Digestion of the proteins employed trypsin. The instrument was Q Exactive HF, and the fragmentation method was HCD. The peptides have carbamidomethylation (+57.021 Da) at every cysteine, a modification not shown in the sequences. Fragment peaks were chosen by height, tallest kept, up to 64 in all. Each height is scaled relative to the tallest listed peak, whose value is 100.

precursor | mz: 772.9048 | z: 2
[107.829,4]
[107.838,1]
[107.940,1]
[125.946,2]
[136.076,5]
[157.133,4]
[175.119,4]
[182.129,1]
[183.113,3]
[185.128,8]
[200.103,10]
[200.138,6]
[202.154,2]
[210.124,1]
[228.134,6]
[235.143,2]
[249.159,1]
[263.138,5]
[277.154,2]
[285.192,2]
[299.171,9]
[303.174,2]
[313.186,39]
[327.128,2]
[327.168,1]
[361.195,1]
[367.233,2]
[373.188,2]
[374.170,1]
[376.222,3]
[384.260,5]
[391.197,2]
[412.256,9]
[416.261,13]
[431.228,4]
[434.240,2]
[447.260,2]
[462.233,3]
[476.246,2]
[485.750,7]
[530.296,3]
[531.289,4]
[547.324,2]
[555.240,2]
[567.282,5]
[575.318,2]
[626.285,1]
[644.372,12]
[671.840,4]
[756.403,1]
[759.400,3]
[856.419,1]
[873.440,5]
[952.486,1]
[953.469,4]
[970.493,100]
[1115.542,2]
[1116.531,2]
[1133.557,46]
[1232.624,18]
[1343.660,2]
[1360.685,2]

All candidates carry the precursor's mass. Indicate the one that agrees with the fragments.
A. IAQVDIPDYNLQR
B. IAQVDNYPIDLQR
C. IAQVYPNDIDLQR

The answer is C. The counts of b and y ions that match are 11 for A, 12 for B and 17 for C.

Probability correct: 99%
Interpreted peaks: 136.076 [imm. Y], 157.133 [a2], 175.119 [y1], 185.128 [b2], 200.103 [int(AQ)], 200.138 [int(QV-CO)], 228.134 [int(QV)], 235.143 [int(VY-CO)], 263.138 [int(VY)], 285.192 [a3], 299.171 [int(AQV)], 303.174 [y2], 313.186 [b3], 327.128 [int(PND)], 384.260 [a4], 391.197 [int(QVY)], 412.256 [b4], 416.261 [y3], 462.233 [int(AQVY)], 485.750 [y8^2], 531.289 [y4], 547.324 [a5], 555.240 [int(PNDID)], 567.282 [y9^2], 575.318 [b5], 644.372 [y5], 671.840 [y11-H2O^2], 759.400 [y6], 856.419 [y7-NH3], 873.440 [y7], 952.486 [y8-H2O], 953.469 [y8-NH3], 970.493 [y8], 1115.542 [y9-H2O], 1116.531 [y9-NH3], 1133.557 [y9], 1232.624 [y10], 1343.660 [y11-NH3], 1360.685 [y11]